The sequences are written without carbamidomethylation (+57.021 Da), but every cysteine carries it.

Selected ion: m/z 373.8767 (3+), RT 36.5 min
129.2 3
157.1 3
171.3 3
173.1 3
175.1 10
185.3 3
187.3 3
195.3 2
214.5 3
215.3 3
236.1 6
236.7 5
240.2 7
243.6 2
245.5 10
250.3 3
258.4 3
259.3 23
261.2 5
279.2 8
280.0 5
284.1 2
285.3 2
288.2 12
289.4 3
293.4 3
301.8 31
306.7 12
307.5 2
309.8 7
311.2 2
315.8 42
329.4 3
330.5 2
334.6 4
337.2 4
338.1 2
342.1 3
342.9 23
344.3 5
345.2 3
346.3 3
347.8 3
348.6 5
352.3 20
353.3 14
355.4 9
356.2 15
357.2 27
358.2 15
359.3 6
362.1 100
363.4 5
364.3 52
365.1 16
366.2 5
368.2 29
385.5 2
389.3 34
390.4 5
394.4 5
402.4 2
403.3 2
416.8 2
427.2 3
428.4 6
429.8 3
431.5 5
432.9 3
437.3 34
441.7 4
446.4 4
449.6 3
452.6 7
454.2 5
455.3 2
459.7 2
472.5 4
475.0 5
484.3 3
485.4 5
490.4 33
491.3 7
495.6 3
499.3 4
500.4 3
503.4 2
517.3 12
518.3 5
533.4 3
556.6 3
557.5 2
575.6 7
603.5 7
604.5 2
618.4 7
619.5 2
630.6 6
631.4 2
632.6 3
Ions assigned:
m/z 175.1: y1 +R
m/z 288.2: y2 +L
m/z 389.3: y3 +T
m/z 490.4: y4 +T
m/z 603.5: y5 +I
m/z 517.3: b4
m/z 259.3: b4^2+
m/z 315.8: b5^2+ +I
m/z 306.7: b5-H2O^2+
m/z 357.2: b6-H2O^2+
m/z 368.2: prec-H2O^3+
m/z 390.4: y3 isotope
m/z 491.3: y4 isotope
m/z 518.3: b4 isotope
m/z 604.5: y5 isotope
Peptide call: QKYD(-18.01)ITTLR, 0.90
PTMs: dehydration on D4
Matched intensity: 30%
Cleavages seen: 5 of 8
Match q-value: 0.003
From protein: Troponin T, fast skeletal muscle (Tnnt3, Q9QZ47)
Position in protein: 238-246
Taxon: Mus musculus
Order not fixed by the main ion series: Q1-D4

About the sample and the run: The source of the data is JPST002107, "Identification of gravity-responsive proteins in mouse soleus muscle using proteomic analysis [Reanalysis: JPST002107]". Sample: Mus musculus. Recorded for this sample: strain: C57BL/6J; material: soleus muscle; treatment: hindlimb unloading. The proteins had been digested by trypsin. Spectra were acquired on LTQ Orbitrap Elite. Fragment m/z values are accurate only to about 0.5.